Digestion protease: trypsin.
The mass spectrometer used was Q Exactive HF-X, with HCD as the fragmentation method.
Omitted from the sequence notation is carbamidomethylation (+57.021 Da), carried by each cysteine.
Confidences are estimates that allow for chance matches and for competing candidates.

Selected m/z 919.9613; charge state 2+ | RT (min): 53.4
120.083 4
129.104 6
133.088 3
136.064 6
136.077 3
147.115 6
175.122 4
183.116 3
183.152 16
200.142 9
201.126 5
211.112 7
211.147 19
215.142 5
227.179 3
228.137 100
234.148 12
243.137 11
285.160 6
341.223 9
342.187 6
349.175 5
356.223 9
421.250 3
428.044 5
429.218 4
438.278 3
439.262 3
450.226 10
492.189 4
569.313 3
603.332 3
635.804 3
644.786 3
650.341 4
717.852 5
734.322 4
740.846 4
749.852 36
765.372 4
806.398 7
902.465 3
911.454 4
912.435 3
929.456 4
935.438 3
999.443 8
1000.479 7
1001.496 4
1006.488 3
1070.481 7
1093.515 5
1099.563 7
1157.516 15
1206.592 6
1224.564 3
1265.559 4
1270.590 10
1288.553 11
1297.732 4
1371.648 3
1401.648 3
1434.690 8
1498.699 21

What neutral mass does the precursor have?
Multiplying (m/z − 1.00728) by 2 gives a neutral mass of 1837.908 Da.

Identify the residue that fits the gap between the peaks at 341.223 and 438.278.
Observed difference: 97.055. Matching residue: proline (P). Residue mass: 97.053.

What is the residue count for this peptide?
It contains 17 residues.

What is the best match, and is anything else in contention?
LNIPLMSASM(ox)DTVTDSK
Probability: 0.99
Other candidates: none in contention

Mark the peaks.
mz,ion
129.104,y1-H2O
147.115,y1
183.116,TV-H2O internal
183.152,IP-CO internal
200.142,a2
201.126,TV internal
211.112,b2-NH3
211.147,IP internal
228.137,b2
234.148,y2
341.223,b3
342.187,PLM internal
349.175,y3
421.250,b4-NH3
438.278,b4
450.226,y4
644.786,y12^2
650.341,y6
717.852,y14-CH4SO^2
740.846,y14-H2O^2
749.852,y14^2
765.372,y7
806.398,y15^2
911.454,p-NH3^2
999.443,y9
1006.488,y10-CH4SO
1070.481,y10
1093.515,y11-CH4SO
1157.516,y11
1224.564,y12-CH4SO
1288.553,y12
1401.648,y13
1434.690,y14-CH4SO
1498.699,y14

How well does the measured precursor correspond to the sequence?
The calculated m/z equals 919.9474; accordingly, the error equals +15.2 ppm.

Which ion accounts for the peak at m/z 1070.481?
mz=1070.481; ion=y10; description=the last 10 residues (ASMDTVTDSK), charge 1+

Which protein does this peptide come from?
Inosine-5'-monophosphate dehydrogenase (guaB, A0A2R8A4L3, Carnobacterium divergens), residues 44 to 60; number of other genes with the same peptide: 1.

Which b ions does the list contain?
b2, b3 and b4.